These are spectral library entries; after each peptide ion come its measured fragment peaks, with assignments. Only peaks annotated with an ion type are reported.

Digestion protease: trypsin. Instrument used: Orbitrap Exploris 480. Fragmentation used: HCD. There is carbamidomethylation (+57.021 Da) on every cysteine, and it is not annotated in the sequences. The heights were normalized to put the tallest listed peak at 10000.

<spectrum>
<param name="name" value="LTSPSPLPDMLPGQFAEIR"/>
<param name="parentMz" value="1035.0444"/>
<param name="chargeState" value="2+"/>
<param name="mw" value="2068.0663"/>
<mass_to_charge>157.097 175.118 183.149 185.092 197.128 211.144 213.086 215.140 254.114 264.133 272.123 282.144 284.159 288.202 344.127 395.228 423.223 468.245 486.254 488.284 583.303 607.308 635.351 667.349 678.379 687.346 696.388 792.416 820.429 826.924 835.929 875.452 884.458 917.482 918.966 919.470 927.974 1021.512 1026.034 1030.562 1134.581 1152.591 1161.609 1259.615 1276.639 1373.688 1486.772 1583.826 1670.849 1767.922</mass_to_charge>
<RelativeIntensity>288 625 664 738 477 839 284 221 217 430 570 235 715 497 397 1455 242 378 411 259 397 211 664 562 1133 2206 1184 1748 287 225 370 270 3537 6416 609 789 2195 227 998 1068 374 545 1195 235 337 10000 399 2621 465 370</RelativeIntensity>
<ion>"int SP-CO" "y1" "int PL-CO" "int SP" "b2-H2O" "int PL" "int PD" "b2" "int SPS-H2O" "int PSP-H2O" "int SPS" "int PSP" "b3-H2O" "y2" "int PDM" "int PSPL" "int PLPD" "b5-H2O" "b5" "y4" "b6" "int PSPLPD" "y5" "int PLPDML" "b7-H2O" "y12 2+" "b7" "y14 2+" "y7" "y15-H2O 2+" "y15 2+" "y16-H2O 2+" "y16 2+" "y8" "y17-H2O 2+" "y17-NH3 2+" "y17 2+" "b10-H2O" "prec-H2O 2+" "y9" "b11-H2O" "b11" "y10" "y11-NH3" "y11" "y12" "y13" "y14" "y15" "y16"</ion>
</spectrum>
Estimated probability: 0.99